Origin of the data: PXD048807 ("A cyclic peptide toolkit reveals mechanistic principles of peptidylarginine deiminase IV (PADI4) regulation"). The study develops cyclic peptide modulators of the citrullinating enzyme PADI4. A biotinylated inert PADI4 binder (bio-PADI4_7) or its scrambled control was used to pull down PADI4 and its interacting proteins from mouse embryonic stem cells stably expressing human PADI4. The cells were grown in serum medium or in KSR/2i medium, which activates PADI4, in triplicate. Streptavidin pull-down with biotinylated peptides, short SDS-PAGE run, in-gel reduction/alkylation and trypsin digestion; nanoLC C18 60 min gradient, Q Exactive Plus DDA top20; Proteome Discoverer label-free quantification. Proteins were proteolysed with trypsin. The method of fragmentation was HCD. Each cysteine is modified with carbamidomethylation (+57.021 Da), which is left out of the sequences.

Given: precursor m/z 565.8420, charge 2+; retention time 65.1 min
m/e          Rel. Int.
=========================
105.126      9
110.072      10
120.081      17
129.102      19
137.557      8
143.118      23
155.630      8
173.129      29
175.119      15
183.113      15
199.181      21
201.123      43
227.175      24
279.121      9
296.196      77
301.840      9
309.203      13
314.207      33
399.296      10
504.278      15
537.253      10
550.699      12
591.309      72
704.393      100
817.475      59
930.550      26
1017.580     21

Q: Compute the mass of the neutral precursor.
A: The m/z less the proton mass (1.00728), all multiplied by 2, is 1129.669 Da.

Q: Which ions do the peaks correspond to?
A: 704.393 -> y6 | 296.196 -> b3-H2O | 591.309 -> y5 | 817.475 -> y7 | 201.123 -> b2 | 314.207 -> b3 | 173.129 -> a2 | 227.175 -> internal LL | 199.181 -> internal LL-CO | 175.119 -> y1 | 504.278 -> y4 | 183.113 -> b2-H2O

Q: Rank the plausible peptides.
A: LSLLLSEISR
P(correct): 0.99
Other contenders: none close

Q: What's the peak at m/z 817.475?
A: mz=817.475; ion=y7; description=the last 7 residues (LLSEISR), charge 1+

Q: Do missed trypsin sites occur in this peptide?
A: None present.